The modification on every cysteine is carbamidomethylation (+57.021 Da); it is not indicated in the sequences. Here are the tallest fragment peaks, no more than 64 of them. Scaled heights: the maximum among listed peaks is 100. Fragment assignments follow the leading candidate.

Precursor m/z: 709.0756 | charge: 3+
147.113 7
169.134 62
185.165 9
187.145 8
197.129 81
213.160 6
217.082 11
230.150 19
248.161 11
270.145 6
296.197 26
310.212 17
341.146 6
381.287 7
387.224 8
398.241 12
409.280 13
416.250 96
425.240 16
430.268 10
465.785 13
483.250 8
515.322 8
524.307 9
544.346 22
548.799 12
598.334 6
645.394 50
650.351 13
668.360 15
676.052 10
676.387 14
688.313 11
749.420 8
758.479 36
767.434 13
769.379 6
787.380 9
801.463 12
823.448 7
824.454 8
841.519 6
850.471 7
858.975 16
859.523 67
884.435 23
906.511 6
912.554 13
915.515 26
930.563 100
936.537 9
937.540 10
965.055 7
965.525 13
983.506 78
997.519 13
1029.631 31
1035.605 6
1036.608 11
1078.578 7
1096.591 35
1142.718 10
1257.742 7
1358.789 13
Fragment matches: {"147.113": "y1", "248.161": "y2", "416.250": "y4", "544.346": "y5", "645.394": "y6", "758.479": "y7", "859.523": "y8", "430.268": "y8^2", "930.563": "y9", "465.785": "y9^2", "1029.631": "y10", "515.322": "y10^2", "1142.718": "y11", "1257.742": "y12", "1358.789": "y13", "801.463": "y16^2", "858.975": "y17^2", "915.515": "y18^2", "965.055": "y19^2", "676.052": "y20^3", "197.129": "b2", "296.197": "b3", "409.280": "b4", "524.307": "b5", "668.360": "b7", "767.434": "b8", "983.506": "b10", "1096.591": "b11", "230.150": "y2-18", "398.241": "y4-18", "841.519": "y8-18", "912.554": "y9-18", "906.511": "y18-18^2", "650.351": "b7-18", "749.420": "b8-18", "850.471": "b9-18", "1078.578": "b11-18", "169.134": "a2", "381.287": "a4", "185.165": "VL-28 internal", "213.160": "VL internal", "217.082": "TD internal", "270.145": "PAT internal", "310.212": "PVL internal", "387.224": "ATLT internal", "425.240": "PVLD internal", "676.387": "y20^3+i"}
Ranking: {"VPVLDGSVTDLVATLTKPATK": "75%", "PVVLDGSVTDLVATLTKPATK": "20%"}
These differ by one swap of neighbours.

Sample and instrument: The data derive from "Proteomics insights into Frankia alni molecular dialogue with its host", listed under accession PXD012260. Taxonomy: Frankia alni ACN14a. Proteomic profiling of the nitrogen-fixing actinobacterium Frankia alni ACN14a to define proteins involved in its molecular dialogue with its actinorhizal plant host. Sample details: strain: ACN14a. Protein digestion was performed with trypsin. Which instrument? Q Exactive.